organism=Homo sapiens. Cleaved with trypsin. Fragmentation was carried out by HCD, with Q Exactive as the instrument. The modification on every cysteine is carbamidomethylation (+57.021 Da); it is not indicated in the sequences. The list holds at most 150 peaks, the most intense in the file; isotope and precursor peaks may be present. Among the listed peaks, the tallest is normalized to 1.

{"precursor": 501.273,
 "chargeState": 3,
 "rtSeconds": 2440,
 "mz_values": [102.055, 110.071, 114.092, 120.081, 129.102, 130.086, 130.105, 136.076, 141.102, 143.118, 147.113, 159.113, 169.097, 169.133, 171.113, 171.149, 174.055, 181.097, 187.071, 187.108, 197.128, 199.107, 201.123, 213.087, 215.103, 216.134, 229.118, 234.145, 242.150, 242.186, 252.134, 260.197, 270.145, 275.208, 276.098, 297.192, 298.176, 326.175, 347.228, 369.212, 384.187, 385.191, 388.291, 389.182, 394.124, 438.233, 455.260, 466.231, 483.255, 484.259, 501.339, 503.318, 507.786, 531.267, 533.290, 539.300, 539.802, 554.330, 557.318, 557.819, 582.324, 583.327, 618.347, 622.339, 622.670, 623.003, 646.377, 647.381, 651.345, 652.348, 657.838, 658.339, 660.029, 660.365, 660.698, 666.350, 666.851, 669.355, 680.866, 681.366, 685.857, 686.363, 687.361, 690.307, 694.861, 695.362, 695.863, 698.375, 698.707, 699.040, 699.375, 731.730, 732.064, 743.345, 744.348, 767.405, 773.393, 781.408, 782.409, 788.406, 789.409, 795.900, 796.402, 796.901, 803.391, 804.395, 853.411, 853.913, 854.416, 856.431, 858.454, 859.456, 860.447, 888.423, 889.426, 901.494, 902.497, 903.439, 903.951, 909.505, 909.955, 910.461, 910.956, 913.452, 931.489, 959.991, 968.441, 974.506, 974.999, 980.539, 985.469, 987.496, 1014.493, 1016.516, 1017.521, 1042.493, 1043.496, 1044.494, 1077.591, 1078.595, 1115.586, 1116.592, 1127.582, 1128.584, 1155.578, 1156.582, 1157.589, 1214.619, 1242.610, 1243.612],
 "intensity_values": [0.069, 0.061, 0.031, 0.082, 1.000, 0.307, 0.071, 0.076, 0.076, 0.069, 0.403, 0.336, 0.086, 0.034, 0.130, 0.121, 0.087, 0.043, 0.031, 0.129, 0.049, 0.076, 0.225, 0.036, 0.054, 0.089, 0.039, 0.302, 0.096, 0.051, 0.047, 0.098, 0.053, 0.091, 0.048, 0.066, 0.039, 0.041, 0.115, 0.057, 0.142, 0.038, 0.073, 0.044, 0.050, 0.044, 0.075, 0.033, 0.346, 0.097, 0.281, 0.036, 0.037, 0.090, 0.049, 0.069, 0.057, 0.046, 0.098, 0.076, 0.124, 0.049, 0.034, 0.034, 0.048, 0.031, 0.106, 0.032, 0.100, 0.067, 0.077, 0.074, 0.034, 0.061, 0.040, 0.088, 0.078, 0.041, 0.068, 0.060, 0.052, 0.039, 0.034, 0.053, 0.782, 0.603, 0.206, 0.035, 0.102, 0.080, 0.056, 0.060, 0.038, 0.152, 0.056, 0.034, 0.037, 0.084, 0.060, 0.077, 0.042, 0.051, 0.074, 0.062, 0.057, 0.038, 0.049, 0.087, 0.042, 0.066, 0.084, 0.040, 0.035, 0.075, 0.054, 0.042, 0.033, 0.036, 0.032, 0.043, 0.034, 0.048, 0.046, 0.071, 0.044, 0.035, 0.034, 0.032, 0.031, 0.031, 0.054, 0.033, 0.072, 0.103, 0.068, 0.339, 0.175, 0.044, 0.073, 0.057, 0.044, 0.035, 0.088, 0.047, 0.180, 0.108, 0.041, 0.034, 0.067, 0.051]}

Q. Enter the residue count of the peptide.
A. The peptide is 13 residues long.

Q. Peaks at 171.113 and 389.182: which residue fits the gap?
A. The two peaks differ by 218.069; this matches tryptophan (W) with dioxidation, residue mass 218.069.

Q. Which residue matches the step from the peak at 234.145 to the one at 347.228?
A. A residue mass of 113.084, that of leucine or isoleucine (L/I), matches the observed gap of 113.083.

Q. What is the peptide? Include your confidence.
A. LGW(+31.99)VRPDLGELSK
Chance of being right: 90%

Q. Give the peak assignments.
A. 102.055 = Imm-E, 129.102 = y1-18, 130.086 = y1-17, 130.105 = y1-18 13C, 143.118 = a2, 147.113 = y1, 171.113 = b2, 216.134 = y2-18, 234.145 = y2, 347.228 = y3, 389.182 = b3, 507.786 = y9(2+), 531.267 = internal GW(+31.99)VR, 533.290 = y5, 557.318 = y10(2+), 557.819 = y10(2+) 13C, 646.377 = y6, 647.381 = y6 13C, 657.838 = y11-17(2+), 658.339 = y11-17(2+) 13C, 666.350 = y11(2+), 666.851 = y11(2+) 13C, 685.857 = y12-18(2+), 686.363 = y12-18(2+) 13C, 694.861 = y12(2+), 695.362 = y12(2+) 13C, 695.863 = y12(2+) 13C2, 856.431 = b7, 858.454 = y8, 859.456 = y8 13C, 1127.582 = a10, 1128.584 = a10 13C, 1155.578 = b10, 1156.582 = b10 13C, 1157.589 = b10 13C2

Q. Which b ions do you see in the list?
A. b2, b3, b7 and b10.